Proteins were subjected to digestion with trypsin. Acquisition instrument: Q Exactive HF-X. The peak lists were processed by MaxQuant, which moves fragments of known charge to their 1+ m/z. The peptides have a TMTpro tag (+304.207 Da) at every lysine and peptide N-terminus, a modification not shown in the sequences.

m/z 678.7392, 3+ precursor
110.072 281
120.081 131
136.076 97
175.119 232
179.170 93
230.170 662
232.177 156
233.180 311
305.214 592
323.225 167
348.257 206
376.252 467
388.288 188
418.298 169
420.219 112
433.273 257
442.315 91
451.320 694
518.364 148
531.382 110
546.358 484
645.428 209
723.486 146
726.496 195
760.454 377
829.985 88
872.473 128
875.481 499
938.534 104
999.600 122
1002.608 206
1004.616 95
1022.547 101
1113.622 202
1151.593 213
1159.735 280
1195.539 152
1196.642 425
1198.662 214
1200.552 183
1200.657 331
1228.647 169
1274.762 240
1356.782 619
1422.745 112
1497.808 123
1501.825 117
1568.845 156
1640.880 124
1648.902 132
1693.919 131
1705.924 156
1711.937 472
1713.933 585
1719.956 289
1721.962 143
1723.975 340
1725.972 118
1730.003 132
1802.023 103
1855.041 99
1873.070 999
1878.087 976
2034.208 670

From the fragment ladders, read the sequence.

The precursor ion at m/z 678.7392 carries charge 3+, so its neutral mass is 2033.196 Da.

The y series goes from the C-terminus, and its starting value is water plus a proton (19.018):
y1 451.320: +432.302 = K(+304.21)
y(n) 1159.735: +708.415 = a gap of unknown composition
y(n) 1274.762: +115.027 = D
Step from the last y ion to MH+: 759.44 = a gap of unknown composition

b ladder as read from the N-terminus, with a proton (1.007) as the base:
b1 376.252: +375.245 = A with the terminal +304.21
b2 433.273: +57.021 = G
b3 546.358: +113.085 = L/I
b4 645.428: +99.070 = V
b5 760.454: +115.026 = D
b6 875.481: +115.027 = D
b7 1022.547: +147.066 = F
b8 1151.593: +129.046 = E
Step from the last b ion to MH+ less water: 864.60 = a mass that would fit K(+304.21) + K(+304.21)

Joining the ladders at b 1151.593 and y 451.320: 432.30 = K(+304.21)

AGLVDDFEKK, calculated mass 2033.198 Da, is the peptide that was matched. These steps cannot tell L from I.

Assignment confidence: confident
Fragment assignments:
451.320,y1+
2034.208,prec+
305.214,intact tag
875.481,b6+
546.358,b3+
376.252,b1+
760.454,b5+
1159.735,y4+
433.273,b2+
1274.762,y5+
1151.593,b8+
645.428,b4+
348.257,a1+
518.364,a3+
120.081,immonium F
1022.547,b7+
442.315,y2++
829.985,y9++